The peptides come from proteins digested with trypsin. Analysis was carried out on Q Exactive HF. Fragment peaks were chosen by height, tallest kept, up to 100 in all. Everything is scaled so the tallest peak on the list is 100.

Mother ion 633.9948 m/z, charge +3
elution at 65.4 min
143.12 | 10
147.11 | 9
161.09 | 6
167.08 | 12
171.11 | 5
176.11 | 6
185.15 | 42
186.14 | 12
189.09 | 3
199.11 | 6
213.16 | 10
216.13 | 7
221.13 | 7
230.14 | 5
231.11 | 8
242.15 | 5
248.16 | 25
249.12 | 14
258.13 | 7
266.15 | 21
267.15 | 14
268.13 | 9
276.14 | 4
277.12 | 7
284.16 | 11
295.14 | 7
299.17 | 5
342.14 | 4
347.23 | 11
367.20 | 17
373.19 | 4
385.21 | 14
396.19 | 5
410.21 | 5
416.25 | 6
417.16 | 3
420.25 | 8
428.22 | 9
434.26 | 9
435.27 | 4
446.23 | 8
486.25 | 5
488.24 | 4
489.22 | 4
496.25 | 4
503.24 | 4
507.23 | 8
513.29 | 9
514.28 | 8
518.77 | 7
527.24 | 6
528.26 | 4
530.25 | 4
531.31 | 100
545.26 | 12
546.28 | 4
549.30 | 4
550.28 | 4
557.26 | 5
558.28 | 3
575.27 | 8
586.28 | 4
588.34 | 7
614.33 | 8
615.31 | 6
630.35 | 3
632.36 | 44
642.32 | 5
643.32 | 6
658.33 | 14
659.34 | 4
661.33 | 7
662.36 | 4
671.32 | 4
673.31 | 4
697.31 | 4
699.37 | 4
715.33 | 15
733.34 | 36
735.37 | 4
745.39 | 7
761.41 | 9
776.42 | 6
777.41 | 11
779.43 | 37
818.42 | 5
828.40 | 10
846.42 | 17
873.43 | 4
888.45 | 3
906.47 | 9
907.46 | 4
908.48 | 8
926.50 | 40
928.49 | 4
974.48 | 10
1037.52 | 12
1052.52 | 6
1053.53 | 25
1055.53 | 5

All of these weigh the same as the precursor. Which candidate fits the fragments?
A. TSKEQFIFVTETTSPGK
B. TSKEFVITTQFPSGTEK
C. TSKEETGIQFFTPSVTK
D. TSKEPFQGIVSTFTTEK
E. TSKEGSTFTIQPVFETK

Answer: C, TSKEETGIQFFTPSVTK. The b and y ions that match come to 3 for A, 3 for B, 14 for C, 4 for D and 7 for E.

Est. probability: 0.99
What each peak is: {"147.11": "y_1 +K", "248.16": "y_2 +T", "347.23": "y_3 +V", "434.26": "y_4 +S", "531.31": "y_5 +P", "632.36": "y_6 +T", "779.43": "y_7 +F", "926.50": "y_8 +F", "189.09": "b_2 +TS", "446.23": "b_4 +KE", "575.27": "b_5 +E", "733.34": "b_7 +TG", "846.42": "b_8 +I", "974.48": "b_9 +Q", "416.25": "y_4-H2O", "514.28": "y_5-NH3", "761.41": "y_7-H2O", "908.48": "y_8-H2O", "1037.52": "y_9-NH3", "518.77": "y_9-H2O++", "299.17": "b_3-H2O", "428.22": "b_4-H2O", "557.26": "b_5-H2O", "715.33": "b_7-H2O", "828.40": "b_8-H2O", "161.09": "a_2", "143.12": "GI-CO internal", "171.11": "GI internal", "216.13": "SK internal", "266.15": "PSV-H2O internal", "267.15": "FF-CO internal", "276.14": "QF internal", "284.16": "PSV internal", "295.14": "FF internal", "396.19": "FFT internal"}